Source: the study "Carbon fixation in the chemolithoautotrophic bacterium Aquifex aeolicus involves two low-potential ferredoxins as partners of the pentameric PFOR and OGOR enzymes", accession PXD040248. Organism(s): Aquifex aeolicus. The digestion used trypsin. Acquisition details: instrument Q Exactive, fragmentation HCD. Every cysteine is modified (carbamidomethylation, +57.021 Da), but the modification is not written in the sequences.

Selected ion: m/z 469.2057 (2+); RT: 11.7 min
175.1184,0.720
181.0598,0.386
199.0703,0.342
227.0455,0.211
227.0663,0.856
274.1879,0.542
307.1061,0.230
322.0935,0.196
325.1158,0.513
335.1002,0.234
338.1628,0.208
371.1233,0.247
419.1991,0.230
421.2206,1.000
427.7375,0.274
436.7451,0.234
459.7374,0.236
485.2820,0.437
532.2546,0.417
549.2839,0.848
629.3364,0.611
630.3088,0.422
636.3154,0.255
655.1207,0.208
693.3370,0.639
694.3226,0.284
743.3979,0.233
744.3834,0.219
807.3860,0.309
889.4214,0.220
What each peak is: y1 at 175.1184, y2 at 274.1879, y3 at 421.2206, y4 at 549.2839, y5 at 636.3154, y6 at 693.3370, y4-64 at 485.2820, y4-17 at 532.2546, y6-64 at 629.3364, y6-18^2+ at 338.1628, b2-18 at 227.0663, b4-18 at 371.1233
Best hit: EDGSQM(+15.99)VR
Conf.: 99%
Other candidates: none
Molecular formula: C35H60N12O16S | Monoisotopic mass: 936.3971 Da | Protein: Uncharacterized lipoprotein aq_615 (aq_615, O66867) | Taxon: Aquifex aeolicus | Observed mass: 936.397 Da | Specificity: one end was not made by the enzyme